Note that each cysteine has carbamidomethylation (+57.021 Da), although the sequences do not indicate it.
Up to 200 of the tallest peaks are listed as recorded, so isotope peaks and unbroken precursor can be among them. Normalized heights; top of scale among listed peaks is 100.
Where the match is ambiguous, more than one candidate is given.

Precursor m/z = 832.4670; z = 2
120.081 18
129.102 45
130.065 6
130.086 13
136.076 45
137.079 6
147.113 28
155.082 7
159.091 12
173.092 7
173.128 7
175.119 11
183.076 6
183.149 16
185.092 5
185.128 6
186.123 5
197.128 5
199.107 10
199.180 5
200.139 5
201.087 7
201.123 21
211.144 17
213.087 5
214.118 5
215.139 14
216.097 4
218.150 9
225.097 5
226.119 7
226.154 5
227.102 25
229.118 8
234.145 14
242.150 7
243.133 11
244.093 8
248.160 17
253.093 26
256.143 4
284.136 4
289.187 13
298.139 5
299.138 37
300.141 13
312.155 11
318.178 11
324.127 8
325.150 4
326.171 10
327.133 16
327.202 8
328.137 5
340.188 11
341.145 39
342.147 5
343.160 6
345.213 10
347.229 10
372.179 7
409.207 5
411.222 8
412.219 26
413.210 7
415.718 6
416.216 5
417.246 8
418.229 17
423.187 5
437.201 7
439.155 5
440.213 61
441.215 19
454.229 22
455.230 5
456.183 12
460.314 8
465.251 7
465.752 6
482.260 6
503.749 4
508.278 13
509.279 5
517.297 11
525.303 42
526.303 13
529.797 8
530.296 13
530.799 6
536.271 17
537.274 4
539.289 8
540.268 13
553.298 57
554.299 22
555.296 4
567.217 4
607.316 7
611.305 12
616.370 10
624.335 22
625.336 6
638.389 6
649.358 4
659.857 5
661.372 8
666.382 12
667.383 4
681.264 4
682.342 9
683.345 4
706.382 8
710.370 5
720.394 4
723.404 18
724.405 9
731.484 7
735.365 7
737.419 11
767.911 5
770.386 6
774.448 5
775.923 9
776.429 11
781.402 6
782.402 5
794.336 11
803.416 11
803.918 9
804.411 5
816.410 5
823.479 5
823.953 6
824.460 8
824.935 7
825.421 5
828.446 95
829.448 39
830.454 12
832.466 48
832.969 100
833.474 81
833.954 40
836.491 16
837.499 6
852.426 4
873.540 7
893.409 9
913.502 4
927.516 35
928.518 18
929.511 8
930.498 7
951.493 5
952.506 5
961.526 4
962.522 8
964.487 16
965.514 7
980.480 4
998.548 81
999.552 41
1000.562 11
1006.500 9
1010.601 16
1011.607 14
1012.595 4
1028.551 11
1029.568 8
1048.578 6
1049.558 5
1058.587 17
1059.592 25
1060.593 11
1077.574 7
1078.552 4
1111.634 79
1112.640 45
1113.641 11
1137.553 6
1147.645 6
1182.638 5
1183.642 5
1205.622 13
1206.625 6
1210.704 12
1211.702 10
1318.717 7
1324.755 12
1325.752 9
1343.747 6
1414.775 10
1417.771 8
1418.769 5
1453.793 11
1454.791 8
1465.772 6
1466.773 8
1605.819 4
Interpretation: IPENVIAVPDVVEAAK (near certain, 99%)
Modified residues: none
Chemical formula: C75H126N18O24
Monoisotopic mass: 1662.9192 Da
Precursor error: +0.1 ppm
Intensity explained: 49%
Bonds covered: 14 of 15
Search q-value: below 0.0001
Protein: Glycerol-3-phosphate dehydrogenase [NAD(+)] (A0A7M7H7T6)
Location: 70-85
Precursor neutral mass: 1662.919 Da
Order not shown by the fragments: P9-D10
Annotation: 129.102 [y1-H2O], 130.086 [y1-NH3], 147.113 [y1], 183.149 [a2], 200.139 [y2-H2O], 201.123 [y2-NH3], 211.144 [b2], 218.150 [y2], 289.187 [y3], 312.155 [int. VPD], 325.150 [int. ENV-H2O], 327.202 [int. NVI], 340.188 [b3], 341.145 [int. PEN], 342.147 [int. PEN M+1], 343.160 [int. ENV], 411.222 [int. VPDV], 418.229 [y4], 437.201 [b4-NH3], 440.213 [int. PENV], 441.215 [int. PENV M+1], 454.229 [b4], 455.230 [b4 M+1], 517.297 [y5], 525.303 [a5], 526.303 [a5 M+1], 536.271 [b5-NH3], 537.274 [b5-NH3 M+1], 540.268 [int. PDVVE], 553.298 [b5], 554.299 [b5 M+1], 611.305 [int. PDVVEA], 616.370 [y6], 624.335 [int. PENVIA], 625.336 [int. PENVIA M+1], 638.389 [a6], 649.358 [b6-NH3], 666.382 [b6], 667.383 [b6 M+1], 720.394 [b7-NH3], 737.419 [b7], 775.923 [y15(2+)], 776.429 [y15(2+) M+1], 823.953 [parent-NH3(2+)], 824.460 [parent-NH3(2+) M+1], 828.446 [y8], 829.448 [y8 M+1], 830.454 [y8 M+2], 832.466 [parent(2+)], 836.491 [b8], 837.499 [b8 M+1], 927.516 [y9], 928.518 [y9 M+1], 998.548 [y10], 999.552 [y10 M+1], 1000.562 [y10 M+2], 1048.578 [b10], 1111.634 [y11], 1112.640 [y11 M+1], 1113.641 [y11 M+2], 1147.645 [b11], 1210.704 [y12], 1211.702 [y12 M+1], 1324.755 [y13], 1325.752 [y13 M+1], 1453.793 [y14], 1454.791 [y14 M+1]

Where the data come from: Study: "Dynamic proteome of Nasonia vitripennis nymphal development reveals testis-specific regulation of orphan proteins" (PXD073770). Sampled organism(s): Nasonia vitripennis. Proteolytic enzyme: trypsin. The instrument used was Q Exactive HF.